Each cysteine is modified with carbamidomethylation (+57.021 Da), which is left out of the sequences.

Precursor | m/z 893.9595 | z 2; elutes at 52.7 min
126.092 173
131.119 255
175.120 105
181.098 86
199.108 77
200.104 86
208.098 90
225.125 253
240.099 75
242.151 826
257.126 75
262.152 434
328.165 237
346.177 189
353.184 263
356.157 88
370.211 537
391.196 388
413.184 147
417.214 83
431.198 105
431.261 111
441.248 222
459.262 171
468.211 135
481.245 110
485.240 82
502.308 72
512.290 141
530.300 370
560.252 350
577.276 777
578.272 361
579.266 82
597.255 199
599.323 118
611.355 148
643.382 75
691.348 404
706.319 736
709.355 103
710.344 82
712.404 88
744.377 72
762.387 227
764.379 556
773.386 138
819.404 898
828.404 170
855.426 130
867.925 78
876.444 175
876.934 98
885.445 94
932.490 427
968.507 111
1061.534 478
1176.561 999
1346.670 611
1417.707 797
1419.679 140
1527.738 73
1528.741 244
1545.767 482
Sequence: LQQAK[Acetyl]DEILEWESR, 99%
Elemental formula: C78H123N21O27 | Mass error: +8.2 ppm | Intensity explained: 72% | Backbone bonds with an ion: 12 of 13 | Source protein: Sorting nexin-1 (SNX1, Q13596) | Position in protein: 446-459 | Protein's organism: Homo sapiens | Measured neutral mass: 1785.904 Da
Identified fragments:
Imm-K(ac)-NH3 126.092
y1 175.120
internal QA 200.104
b2-NH3 225.125
b2 242.151
internal QQ 257.126
y2 262.152
internal QQA 328.165
b3-NH3 353.184
b3 370.211
y3 391.196
b4 441.248
internal QAK[Acetyl]D 485.240
y4-NH3 560.252
y4 577.276
b5 611.355
y5 706.319
y11(2+) 709.355
y12-H2O(2+) 764.379
y12(2+) 773.386
y6 819.404
y13-H2O(2+) 828.404
b7 855.426
p-NH3(2+) 885.445
y7 932.490
b8 968.507
y8 1061.534
y9 1176.561
y10 1346.670
y11 1417.707
y12-NH3 1528.741
y12 1545.767

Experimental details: The sample was obtained from Homo sapiens. Cleaved with trypsin. Frag. method: HCD.